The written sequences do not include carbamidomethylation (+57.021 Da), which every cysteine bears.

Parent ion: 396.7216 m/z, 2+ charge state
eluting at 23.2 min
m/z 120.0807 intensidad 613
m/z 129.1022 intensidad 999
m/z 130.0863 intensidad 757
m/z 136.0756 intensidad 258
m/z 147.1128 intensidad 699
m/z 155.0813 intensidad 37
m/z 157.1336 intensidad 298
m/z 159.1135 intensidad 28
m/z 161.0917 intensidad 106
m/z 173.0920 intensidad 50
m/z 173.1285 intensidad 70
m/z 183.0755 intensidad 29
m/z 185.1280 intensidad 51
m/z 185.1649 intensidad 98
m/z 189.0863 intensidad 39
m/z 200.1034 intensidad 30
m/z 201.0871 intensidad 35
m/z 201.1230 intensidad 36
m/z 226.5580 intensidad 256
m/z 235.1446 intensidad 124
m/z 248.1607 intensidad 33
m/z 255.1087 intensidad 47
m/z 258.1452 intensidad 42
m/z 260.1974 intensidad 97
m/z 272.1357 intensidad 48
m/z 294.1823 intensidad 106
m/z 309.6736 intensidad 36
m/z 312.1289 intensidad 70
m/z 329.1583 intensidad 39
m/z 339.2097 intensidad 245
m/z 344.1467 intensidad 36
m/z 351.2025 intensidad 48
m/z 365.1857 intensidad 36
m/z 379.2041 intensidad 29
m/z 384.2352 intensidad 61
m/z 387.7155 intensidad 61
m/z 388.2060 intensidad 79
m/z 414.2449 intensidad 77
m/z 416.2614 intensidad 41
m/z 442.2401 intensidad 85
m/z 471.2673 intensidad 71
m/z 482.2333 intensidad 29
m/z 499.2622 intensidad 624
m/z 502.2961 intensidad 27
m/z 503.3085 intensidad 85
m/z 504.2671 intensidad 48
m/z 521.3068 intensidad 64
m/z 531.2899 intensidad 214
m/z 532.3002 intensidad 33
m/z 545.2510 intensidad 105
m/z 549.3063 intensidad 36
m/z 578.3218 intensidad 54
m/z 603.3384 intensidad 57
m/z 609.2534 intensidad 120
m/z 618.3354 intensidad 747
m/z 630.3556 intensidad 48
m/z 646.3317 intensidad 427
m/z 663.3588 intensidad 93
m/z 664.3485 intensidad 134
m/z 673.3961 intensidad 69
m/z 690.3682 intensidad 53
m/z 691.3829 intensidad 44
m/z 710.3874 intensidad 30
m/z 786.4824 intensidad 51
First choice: DRGLGFK
Confidence: 0.99
Modifications: none | Chemical formula: C35H57N11O10 | Share of listed intensity explained: 65% | From protein: Monosaccharide ABC transporter substrate-binding protein, CUT2 family (Ferpe_0154, H9U9W4) | Location: 158-164 | Taxon: Fervidobacterium pennivorans | Neutral mass: 791.429 Da | Residues the ladder does not order: none
Labelled peaks:
m/z 120.0807 intensidad 613 [imm(F)]
m/z 129.1022 intensidad 999 [y1-H2O]
m/z 130.0863 intensidad 757 [y1-NH3]
m/z 136.0756 intensidad 258 [none]
m/z 147.1128 intensidad 699 [y1]
m/z 155.0813 intensidad 37 [none]
m/z 157.1336 intensidad 298 [none]
m/z 159.1135 intensidad 28 [none]
m/z 161.0917 intensidad 106 [none]
m/z 173.0920 intensidad 50 [none]
m/z 173.1285 intensidad 70 [none]
m/z 183.0755 intensidad 29 [none]
m/z 185.1280 intensidad 51 [none]
m/z 185.1649 intensidad 98 [none]
m/z 189.0863 intensidad 39 [none]
m/z 200.1034 intensidad 30 [none]
m/z 201.0871 intensidad 35 [none]
m/z 201.1230 intensidad 36 [none]
m/z 226.5580 intensidad 256 [none]
m/z 235.1446 intensidad 124 [none]
m/z 248.1607 intensidad 33 [none]
m/z 255.1087 intensidad 47 [b2-NH3]
m/z 258.1452 intensidad 42 [none]
m/z 260.1974 intensidad 97 [none]
m/z 272.1357 intensidad 48 [b2]
m/z 294.1823 intensidad 106 [y2]
m/z 309.6736 intensidad 36 [none]
m/z 312.1289 intensidad 70 [b3-NH3]
m/z 329.1583 intensidad 39 [b3]
m/z 339.2097 intensidad 245 [y6^2]
m/z 344.1467 intensidad 36 [none]
m/z 351.2025 intensidad 48 [y3]
m/z 365.1857 intensidad 36 [none]
m/z 379.2041 intensidad 29 [none]
m/z 384.2352 intensidad 61 [int(RGLG)]
m/z 387.7155 intensidad 61 [parent-H2O^2]
m/z 388.2060 intensidad 79 [parent-NH3^2]
m/z 414.2449 intensidad 77 [a4]
m/z 416.2614 intensidad 41 [none]
m/z 442.2401 intensidad 85 [b4]
m/z 471.2673 intensidad 71 [a5]
m/z 482.2333 intensidad 29 [b5-NH3]
m/z 499.2622 intensidad 624 [b5]
m/z 502.2961 intensidad 27 [none]
m/z 503.3085 intensidad 85 [none]
m/z 504.2671 intensidad 48 [none]
m/z 521.3068 intensidad 64 [y5]
m/z 531.2899 intensidad 214 [none]
m/z 532.3002 intensidad 33 [none]
m/z 545.2510 intensidad 105 [none]
m/z 549.3063 intensidad 36 [none]
m/z 578.3218 intensidad 54 [none]
m/z 603.3384 intensidad 57 [none]
m/z 609.2534 intensidad 120 [none]
m/z 618.3354 intensidad 747 [a6]
m/z 630.3556 intensidad 48 [none]
m/z 646.3317 intensidad 427 [b6]
m/z 663.3588 intensidad 93 [none]
m/z 664.3485 intensidad 134 [none]
m/z 673.3961 intensidad 69 [none]
m/z 690.3682 intensidad 53 [none]
m/z 691.3829 intensidad 44 [none]
m/z 710.3874 intensidad 30 [none]
m/z 786.4824 intensidad 51 [none]

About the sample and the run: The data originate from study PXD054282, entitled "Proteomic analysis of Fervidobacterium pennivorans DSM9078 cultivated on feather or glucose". Species sampled: Fervidobacterium pennivorans DSM 9078. The sample: strain: DSM 9078; genome: CP003260. Proteins were subjected to digestion with trypsin. Spectra were acquired on Orbitrap Exploris 480.